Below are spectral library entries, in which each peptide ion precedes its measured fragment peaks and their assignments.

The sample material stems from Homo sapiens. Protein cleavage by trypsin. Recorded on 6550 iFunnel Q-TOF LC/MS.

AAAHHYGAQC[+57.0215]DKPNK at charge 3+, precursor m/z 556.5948
484.002 : 1000
530.202 : 986
550.584 : 881 prec-H2O³⁺
659.307 : 825 y11²⁺
390.187 : 664 b8²⁺
546.978 : 653
763.349 : 642 y13²⁺
454.714 : 630
762.328 : 630
440.712 : 601
404.699 : 558
381.196 : 555
770.833 : 545
440.214 : 488
312.155 : 472
616.331 : 464
533.579 : 441
173.090 : 423
700.802 : 413
407.599 : 409
780.352 : 377
651.438 : 366
727.825 : 343 y12²⁺
703.742 : 330
761.319 : 327
538.709 : 309
761.347 : 278 y6
354.663 : 249 b7²⁺
615.277 : 248
694.216 : 234
814.864 : 231
656.276 : 187
584.303 : 180 y5-NH3
522.425 : 174
358.210 : 169 y3
466.017 : 165
764.124 : 159
867.348 : 143
488.228 : 136 b5
515.730 : 135
Conf.: high